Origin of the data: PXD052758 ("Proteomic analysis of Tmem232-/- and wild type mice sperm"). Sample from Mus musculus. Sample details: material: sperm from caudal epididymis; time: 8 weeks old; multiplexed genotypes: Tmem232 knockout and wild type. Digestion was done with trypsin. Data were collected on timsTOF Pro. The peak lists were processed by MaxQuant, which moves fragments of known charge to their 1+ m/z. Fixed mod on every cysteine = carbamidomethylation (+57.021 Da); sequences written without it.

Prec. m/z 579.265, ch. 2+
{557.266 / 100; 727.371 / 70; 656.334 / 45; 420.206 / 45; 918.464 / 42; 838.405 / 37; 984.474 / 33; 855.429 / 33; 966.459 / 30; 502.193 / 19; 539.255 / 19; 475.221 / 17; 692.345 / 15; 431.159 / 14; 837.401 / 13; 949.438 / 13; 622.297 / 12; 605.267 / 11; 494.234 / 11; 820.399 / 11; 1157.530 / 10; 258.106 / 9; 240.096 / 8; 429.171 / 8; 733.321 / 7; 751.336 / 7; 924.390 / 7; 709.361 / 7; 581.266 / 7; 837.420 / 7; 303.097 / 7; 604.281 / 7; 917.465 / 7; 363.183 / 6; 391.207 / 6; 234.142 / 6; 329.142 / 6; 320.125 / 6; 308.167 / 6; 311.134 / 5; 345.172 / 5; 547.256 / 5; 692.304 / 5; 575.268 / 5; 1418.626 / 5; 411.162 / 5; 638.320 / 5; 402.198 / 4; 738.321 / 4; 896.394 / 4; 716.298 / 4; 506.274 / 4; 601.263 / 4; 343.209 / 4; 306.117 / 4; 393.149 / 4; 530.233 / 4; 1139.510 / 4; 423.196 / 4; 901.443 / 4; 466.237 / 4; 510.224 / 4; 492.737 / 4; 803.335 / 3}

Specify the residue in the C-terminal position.
K, lysine.

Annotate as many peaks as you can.
234.142: y2 +SK; 363.183: y3 +E; 420.206: y4 +G; 557.266: y5 +H; 656.334: y6 +V; 727.371: y7 +A; 855.429: y8 +Q; 984.474: y9 +E; 492.737: y9(2+); 303.097: b2 +[Acetyl]-ME; 431.159: b3 +Q; 502.193: b4 +A; 601.263: b5 +V; 738.321: b6 +H; 924.390: b8 +GE; 345.172: y3-H2O; 402.198: y4-H2O; 539.255: y5-H2O; 638.320: y6-H2O; 709.361: y7-H2O; 837.420: y8-H2O; 838.405: y8-NH3; 966.459: y9-H2O; 896.394: a8; 240.096: internal-EQ-H2O; 258.106: internal-EQ; 311.134: internal-EQA-H2O; 329.142: internal-EQA; 411.162: internal-HGES; 423.196: internal-VHGE

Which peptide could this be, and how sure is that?
1. [Acetyl]-MEQAVHGESK (confidence 99%)

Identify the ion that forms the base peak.
The signal at m/z 557.266 corresponds to y5, namely the last 5 residues (HGESK), charge 1+.

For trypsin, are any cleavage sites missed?
None were missed.

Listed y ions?
y2, y3, y4, y5, y6, y7, y8 and y9.